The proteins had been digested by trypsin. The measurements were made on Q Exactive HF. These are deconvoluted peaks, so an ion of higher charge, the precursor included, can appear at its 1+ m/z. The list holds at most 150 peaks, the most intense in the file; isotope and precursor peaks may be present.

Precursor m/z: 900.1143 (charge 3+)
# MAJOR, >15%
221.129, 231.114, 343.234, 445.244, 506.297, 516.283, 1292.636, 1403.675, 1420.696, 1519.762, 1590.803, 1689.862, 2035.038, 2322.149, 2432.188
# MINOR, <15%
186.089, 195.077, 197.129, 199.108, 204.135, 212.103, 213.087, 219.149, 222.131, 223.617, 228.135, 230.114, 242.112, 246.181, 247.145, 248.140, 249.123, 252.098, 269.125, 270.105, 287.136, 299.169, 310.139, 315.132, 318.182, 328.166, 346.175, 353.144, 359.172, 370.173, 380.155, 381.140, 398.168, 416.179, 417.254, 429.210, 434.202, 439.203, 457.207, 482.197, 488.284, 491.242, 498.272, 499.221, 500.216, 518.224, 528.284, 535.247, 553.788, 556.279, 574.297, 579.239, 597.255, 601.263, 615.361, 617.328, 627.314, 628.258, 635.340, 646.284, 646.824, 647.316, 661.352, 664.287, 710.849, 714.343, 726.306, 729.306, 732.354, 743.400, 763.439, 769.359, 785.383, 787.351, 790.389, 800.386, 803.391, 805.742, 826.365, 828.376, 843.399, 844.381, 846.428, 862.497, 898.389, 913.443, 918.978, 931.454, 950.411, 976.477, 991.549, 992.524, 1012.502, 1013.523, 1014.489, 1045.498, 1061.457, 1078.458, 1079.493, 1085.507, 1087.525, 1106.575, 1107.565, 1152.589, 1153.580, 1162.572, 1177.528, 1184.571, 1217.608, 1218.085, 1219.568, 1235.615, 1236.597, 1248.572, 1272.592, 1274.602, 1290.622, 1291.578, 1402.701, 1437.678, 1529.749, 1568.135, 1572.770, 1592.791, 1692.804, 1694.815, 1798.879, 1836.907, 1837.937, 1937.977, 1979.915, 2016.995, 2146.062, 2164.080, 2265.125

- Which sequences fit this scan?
  FTQGTEPTFVAVQGEDEVKEYPVK
Estimated confidence: confident
Other candidates: none found

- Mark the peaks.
  * 186.089 = int. QG
* 197.129 = int. PV
* 199.108 = int. PT
* 212.103 = int. TQ-H2O
* 219.149 = int. FV-CO
* 221.129 = a(2)
* 222.131 = a(2) iso1
* 228.135 = int. VQ
* 230.114 = int. TQ
* 231.114 = b(2)-H2O
* 246.181 = y(2)
* 247.145 = int. FV
* 249.123 = b(2)
* 269.125 = int. TQG-H2O
* 287.136 = int. TQG
* 299.169 = int. AVQ
* 315.132 = int. QGE
* 318.182 = int. FVA
* 328.166 = int. PTF-H2O
* 343.234 = y(3)
* 346.175 = int. PTF
* 359.172 = b(3)-H2O
* 416.179 = int. QGTE
* 434.202 = b(4)
* 445.244 = int. PTFV
* 488.284 = y(4)-H2O
* 506.297 = y(4)
* 516.283 = int. PTFVA
* 518.224 = b(5)-NH3
* 535.247 = b(5)
* 553.788 = y(9)++
* 617.328 = y(5)-H2O
* 635.340 = y(5)
* 646.284 = b(6)-H2O
* 646.824 = y(11)++
* 664.287 = b(6)
* 710.849 = y(12)++
* 763.439 = y(6)
* 844.381 = b(8)-H2O
* 862.497 = y(7)
* 918.978 = y(16)++
* 991.549 = y(8)
* 1106.575 = y(9)
* 1152.589 = y(21)-H2O++
* 1217.608 = y(10)-H2O
* 1218.085 = b(22)-H2O++
* 1235.615 = y(10)
* 1292.636 = y(11)
* 1402.701 = y(12)-H2O
* 1403.675 = y(12)-NH3
* 1420.696 = y(12)
* 1519.762 = y(13)
* 1572.770 = y(14)-H2O
* 1590.803 = y(14)
* 1689.862 = y(15)
* 1937.977 = y(17)
* 2035.038 = y(18)
* 2146.062 = y(19)-H2O
* 2164.080 = y(19)
* 2265.125 = y(20)
* 2322.149 = y(21)
* 2432.188 = y(22)-H2O

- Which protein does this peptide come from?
  Adenosine kinase (BJF96_g1623, A0AA45AQI9), residues 261 to 284; number of other genes with the same peptide: 1.

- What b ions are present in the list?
  b2, b4, b5 and b6.

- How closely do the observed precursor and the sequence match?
  Referenced to the computed m/z of 900.1131, the error is +1.4 ppm.

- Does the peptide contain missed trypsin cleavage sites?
  Cleavage did not occur after K19; the total is 1.